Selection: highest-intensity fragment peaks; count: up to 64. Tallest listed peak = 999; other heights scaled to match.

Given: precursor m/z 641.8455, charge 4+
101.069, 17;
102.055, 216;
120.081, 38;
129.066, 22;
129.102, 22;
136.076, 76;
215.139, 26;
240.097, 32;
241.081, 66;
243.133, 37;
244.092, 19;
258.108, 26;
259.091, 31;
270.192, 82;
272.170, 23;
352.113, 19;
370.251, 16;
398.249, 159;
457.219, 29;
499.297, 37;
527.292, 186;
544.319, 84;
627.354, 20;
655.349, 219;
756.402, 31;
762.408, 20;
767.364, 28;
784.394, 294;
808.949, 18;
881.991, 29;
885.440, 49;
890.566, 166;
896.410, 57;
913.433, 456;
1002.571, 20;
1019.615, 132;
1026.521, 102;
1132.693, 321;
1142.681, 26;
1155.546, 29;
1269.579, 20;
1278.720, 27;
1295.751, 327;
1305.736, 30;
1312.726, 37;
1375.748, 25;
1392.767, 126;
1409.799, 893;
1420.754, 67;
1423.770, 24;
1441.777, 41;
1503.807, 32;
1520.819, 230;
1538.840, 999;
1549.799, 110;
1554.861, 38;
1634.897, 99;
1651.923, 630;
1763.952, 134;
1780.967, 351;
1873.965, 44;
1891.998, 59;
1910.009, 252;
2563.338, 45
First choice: RLQEQEELENYIEHVLLRRP [confident]
PTMs: none
Chemical formula: C112H182N34O35
Theoretical neutral mass: 2563.3507 Da
Precursor error: +0.9 ppm
Cleavages seen: 13 of 19
Protein: Neurosecretory protein VGF (VGF, O15240)
Location: 596-615
Organism: Homo sapiens
Observed mass: 2563.353 Da
Annotated peaks:
101.069, 17 unassigned;
102.055, 216 E immonium;
120.081, 38 unassigned;
129.066, 22 unassigned;
129.102, 22 unassigned;
136.076, 76 Y immonium;
215.139, 26 EL-CO internal;
240.097, 32 QE-H2O internal;
241.081, 66 EE-H2O internal;
243.133, 37 EL internal;
244.092, 19 EN internal;
258.108, 26 QE internal;
259.091, 31 EE internal;
270.192, 82 b2;
272.170, 23 y2;
352.113, 19 unassigned;
370.251, 16 a3;
398.249, 159 b3;
457.219, 29 b7^2;
499.297, 37 a4;
527.292, 186 b4;
544.319, 84 unassigned;
627.354, 20 a5;
655.349, 219 b5;
756.402, 31 a6;
762.408, 20 unassigned;
767.364, 28 b6-NH3;
784.394, 294 b6;
808.949, 18 unassigned;
881.991, 29 unassigned;
885.440, 49 a7;
890.566, 166 y7;
896.410, 57 b7-NH3;
913.433, 456 b7;
1002.571, 20 unassigned;
1019.615, 132 y8;
1026.521, 102 b8;
1132.693, 321 y9;
1142.681, 26 unassigned;
1155.546, 29 unassigned;
1269.579, 20 unassigned;
1278.720, 27 y10-NH3;
1295.751, 327 y10;
1305.736, 30 unassigned;
1312.726, 37 unassigned;
1375.748, 25 unassigned;
1392.767, 126 y11-NH3;
1409.799, 893 y11;
1420.754, 67 unassigned;
1423.770, 24 unassigned;
1441.777, 41 unassigned;
1503.807, 32 unassigned;
1520.819, 230 y12-H2O;
1538.840, 999 y12;
1549.799, 110 unassigned;
1554.861, 38 unassigned;
1634.897, 99 y13-NH3;
1651.923, 630 y13;
1763.952, 134 y14-NH3;
1780.967, 351 y14;
1873.965, 44 unassigned;
1891.998, 59 y15-H2O;
1910.009, 252 y15;
2563.338, 45 unassigned

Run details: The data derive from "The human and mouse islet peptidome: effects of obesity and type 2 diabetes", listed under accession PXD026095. Organisms in this study: Homo sapiens and Mus musculus. Take into account that no protease digestion was applied to these peptides. The mass spectrometer used for acquisition was Q Exactive.